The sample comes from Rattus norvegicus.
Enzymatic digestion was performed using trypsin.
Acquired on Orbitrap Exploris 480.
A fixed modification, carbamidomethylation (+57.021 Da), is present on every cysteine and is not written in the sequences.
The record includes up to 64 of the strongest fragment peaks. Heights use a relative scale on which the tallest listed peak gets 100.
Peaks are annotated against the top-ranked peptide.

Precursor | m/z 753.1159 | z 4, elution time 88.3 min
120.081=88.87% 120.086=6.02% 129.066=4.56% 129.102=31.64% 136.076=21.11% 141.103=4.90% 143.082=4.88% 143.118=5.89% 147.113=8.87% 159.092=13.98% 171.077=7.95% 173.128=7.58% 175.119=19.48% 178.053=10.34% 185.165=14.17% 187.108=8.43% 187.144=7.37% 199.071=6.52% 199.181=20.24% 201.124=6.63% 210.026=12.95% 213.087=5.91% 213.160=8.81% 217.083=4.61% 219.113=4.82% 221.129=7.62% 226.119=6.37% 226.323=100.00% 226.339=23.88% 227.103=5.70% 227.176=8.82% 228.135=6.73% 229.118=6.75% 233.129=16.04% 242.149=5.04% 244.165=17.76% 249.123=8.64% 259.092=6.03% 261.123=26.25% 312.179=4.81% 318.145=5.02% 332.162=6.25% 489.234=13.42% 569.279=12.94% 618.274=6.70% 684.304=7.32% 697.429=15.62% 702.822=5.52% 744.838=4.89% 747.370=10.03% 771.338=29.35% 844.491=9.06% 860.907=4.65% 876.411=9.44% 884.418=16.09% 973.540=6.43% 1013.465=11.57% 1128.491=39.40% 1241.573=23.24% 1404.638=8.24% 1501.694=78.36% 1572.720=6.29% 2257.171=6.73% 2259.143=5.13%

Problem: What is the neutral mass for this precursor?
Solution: By the relation M = (m/z − 1.00728) × 4, M is 3008.434 Da.

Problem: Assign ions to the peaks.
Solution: 175.119 -> y1 +R, 312.179 -> y2 +H, 569.279 -> y4 +EQ, 684.304 -> y5 +D, 771.338 -> y6 +S, 884.418 -> y7 +L, 1013.465 -> y8 +E, 1128.491 -> y9 +D, 1241.573 -> y10 +I, 1404.638 -> y11 +Y, 702.822 -> y11++, 1501.694 -> y12 +P, 1572.720 -> y13 +A, 227.176 -> b2 +LI, 697.429 -> b6, 844.491 -> b7 +F, 973.540 -> b8 +E, 199.181 -> a2, 173.128 -> LS-CO internal, 199.071 -> ES-H2O internal, 201.124 -> LS internal, 217.083 -> ES internal, 219.113 -> FA internal, 221.129 -> TF-CO internal, 228.135 -> NL internal, 229.118 -> ID internal, 233.129 -> PY-CO internal, 249.123 -> TF internal, 259.092 -> EE internal, 261.123 -> PY internal, 332.162 -> APY internal, 489.234 -> PYID internal, 618.274 -> PYIDE internal, 120.081 -> Imm-F, 136.076 -> Imm-Y

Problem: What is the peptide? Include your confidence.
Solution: LIKDNLFEESTFAPYIDELSDEQHR
Match confidence: 0.99

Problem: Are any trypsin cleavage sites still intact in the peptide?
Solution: The chain stayed uncut after K3, which makes 1.

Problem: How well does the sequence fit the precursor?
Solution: The theoretical value, m/z 753.1174, yields a relative error of -1.9 ppm.

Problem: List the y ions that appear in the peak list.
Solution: y1, y2, y4, y5, y6, y7, y8, y9, y10, y11, y12 and y13.

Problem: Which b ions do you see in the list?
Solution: b2, b6, b7 and b8.